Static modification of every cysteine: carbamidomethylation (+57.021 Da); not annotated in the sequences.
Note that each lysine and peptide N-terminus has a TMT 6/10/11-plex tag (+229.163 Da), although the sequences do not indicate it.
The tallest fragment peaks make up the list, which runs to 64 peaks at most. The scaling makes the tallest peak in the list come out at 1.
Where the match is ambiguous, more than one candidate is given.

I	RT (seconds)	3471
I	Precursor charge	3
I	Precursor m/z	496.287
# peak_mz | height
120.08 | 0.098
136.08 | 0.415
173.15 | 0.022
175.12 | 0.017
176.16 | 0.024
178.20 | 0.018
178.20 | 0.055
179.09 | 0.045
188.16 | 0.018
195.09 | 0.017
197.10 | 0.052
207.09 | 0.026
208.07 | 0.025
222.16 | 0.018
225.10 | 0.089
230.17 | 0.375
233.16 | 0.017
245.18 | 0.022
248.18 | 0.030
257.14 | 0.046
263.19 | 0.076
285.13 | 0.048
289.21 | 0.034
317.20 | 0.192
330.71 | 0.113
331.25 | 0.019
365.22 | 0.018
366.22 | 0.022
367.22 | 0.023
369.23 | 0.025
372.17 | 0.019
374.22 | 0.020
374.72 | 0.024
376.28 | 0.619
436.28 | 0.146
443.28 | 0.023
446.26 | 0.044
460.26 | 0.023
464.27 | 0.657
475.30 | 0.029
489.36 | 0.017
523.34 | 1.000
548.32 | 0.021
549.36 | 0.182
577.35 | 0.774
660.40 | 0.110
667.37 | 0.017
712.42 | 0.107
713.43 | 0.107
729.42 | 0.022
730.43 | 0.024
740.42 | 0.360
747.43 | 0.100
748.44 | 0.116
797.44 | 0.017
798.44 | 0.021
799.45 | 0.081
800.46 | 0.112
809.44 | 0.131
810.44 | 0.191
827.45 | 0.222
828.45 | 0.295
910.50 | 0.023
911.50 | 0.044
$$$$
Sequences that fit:
- SFLYSHFK (confidence 0.99)
Modifications: only the fixed ones
Chemical formula: C67[13C]8H109N13[15N]2O16
Calculated mass: 1485.8386 Da
Organism: Mus musculus
Neutral mass: 1485.839 Da
Stretches of unproven order: none
Fragment assignments: 120.08 [imm(F)], 136.08 [imm(Y)], 197.10 [int. SH-CO], 207.09 [int. SH-H2O], 225.10 [int. SH], 230.17 [whole tag], 257.14 [int. HF-CO], 285.13 [int. HF], 289.21 [a1], 317.20 [b1], 330.71 [y3++], 365.22 [y4-H2O++], 372.17 [int. SHF], 374.22 [y4++], 376.28 [y1], 436.28 [a2], 446.26 [b2-H2O], 464.27 [b2], 523.34 [y2], 549.36 [a3], 577.35 [b3], 660.40 [y3], 712.42 [a4], 729.42 [y4-H2O], 740.42 [b4], 747.43 [y4], 799.45 [a5], 809.44 [b5-H2O], 827.45 [b5], 910.50 [y5]

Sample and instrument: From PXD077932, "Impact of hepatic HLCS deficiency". The origin of the sample is Mus musculus. Digestion: trypsin. The instrument in this experiment was Orbitrap Fusion Lumos; ions were fragmented by HCD.